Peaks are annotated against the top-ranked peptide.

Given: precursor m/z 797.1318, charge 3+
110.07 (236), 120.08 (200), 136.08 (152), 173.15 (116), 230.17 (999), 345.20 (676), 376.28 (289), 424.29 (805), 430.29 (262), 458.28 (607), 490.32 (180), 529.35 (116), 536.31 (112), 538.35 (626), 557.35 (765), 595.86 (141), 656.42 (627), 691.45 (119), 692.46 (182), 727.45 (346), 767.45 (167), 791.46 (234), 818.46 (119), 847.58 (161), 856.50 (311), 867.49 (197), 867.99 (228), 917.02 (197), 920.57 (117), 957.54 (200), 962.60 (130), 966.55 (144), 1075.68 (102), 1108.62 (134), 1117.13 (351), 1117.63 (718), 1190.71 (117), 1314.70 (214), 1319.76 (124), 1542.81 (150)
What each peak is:
376.28  y1
490.32  y2
847.58  y3
424.29  y3^2+
962.60  y4
1075.68  y5
538.35  y5^2+
1190.71  y6
595.86  y6^2+
1319.76  y7
767.45  y9^2+
867.49  y11^2+
917.02  y12^2+
966.55  y13^2+
345.20  b1
458.28  b2
557.35  b3
656.42  b4
727.45  b5
856.50  b6
957.54  b7
1314.70  b10
1542.81  b12
430.29  a2
529.35  a3
791.46  precursor-NH3^3+
230.17  tag ion
867.99  y11^2+ M+1
Candidate: [TMT6plex]-DIVVAETLEDLDK[TMT6plex]NK[TMT6plex] [99%]
Modifications: a TMT 6/10/11-plex tag on the N-terminus, a TMT 6/10/11-plex tag on K13 and a TMT 6/10/11-plex tag on K15
Molecular formula: C97[13C]12H184N21[15N]3O34
Precursor mass error: +0.6 ppm
Matched intensity: 78%
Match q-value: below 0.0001
Protein match: Reticulocalbin-3 (Rcn3, Q8BH97)
Location: 202-216
Species: Mus musculus
Neutral mass: 2388.374 Da
Order taken from the database: none

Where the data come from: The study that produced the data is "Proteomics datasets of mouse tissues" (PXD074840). Species of origin: Mus musculus. Sample details: strain: C57BL/6N; sex: male and female mixed in TMT set. Digestion: trypsin. Instrument: Orbitrap Exploris 240 (fragmentation by HCD).